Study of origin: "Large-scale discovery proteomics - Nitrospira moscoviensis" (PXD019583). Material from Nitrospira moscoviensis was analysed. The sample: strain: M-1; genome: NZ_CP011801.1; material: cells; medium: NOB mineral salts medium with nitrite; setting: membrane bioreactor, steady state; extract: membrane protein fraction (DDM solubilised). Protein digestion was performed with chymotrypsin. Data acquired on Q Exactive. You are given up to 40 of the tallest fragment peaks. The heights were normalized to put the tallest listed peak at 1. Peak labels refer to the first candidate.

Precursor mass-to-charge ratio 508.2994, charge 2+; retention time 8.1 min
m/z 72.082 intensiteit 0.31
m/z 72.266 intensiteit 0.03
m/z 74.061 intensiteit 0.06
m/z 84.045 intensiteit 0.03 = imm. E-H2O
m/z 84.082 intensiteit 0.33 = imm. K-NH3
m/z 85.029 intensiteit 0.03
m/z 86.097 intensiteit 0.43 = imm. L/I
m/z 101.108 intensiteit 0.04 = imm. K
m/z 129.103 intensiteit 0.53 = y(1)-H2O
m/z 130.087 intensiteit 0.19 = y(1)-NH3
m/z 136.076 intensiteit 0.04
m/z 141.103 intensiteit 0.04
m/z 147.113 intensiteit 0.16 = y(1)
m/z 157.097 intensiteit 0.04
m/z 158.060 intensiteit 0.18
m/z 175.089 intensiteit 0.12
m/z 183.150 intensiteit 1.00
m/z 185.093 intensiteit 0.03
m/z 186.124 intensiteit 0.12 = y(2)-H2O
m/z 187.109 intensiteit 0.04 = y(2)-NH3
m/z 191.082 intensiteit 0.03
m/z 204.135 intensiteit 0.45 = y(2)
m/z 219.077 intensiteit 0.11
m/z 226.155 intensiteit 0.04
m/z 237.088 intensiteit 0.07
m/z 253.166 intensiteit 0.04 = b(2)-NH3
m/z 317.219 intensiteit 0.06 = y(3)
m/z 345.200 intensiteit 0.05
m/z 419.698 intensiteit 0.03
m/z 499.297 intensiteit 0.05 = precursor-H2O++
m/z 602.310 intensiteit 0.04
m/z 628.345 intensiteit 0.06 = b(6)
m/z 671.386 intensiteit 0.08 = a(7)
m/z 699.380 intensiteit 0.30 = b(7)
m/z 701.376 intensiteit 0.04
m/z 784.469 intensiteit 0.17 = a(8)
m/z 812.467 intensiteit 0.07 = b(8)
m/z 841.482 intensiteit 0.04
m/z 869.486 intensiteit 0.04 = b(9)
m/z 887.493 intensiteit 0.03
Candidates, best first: {"LREAASAIGK": 0.90}
Modifications: none | Share of listed intensity explained: 57% | Backbone bonds with an ion: 4 of 9 | Source protein: Small ribosomal subunit protein bS20 (rpsT, A0A0K2GK23) | Location: 52-61 | Organism: Nitrospira moscoviensis | Specificity: one end was not made by the enzyme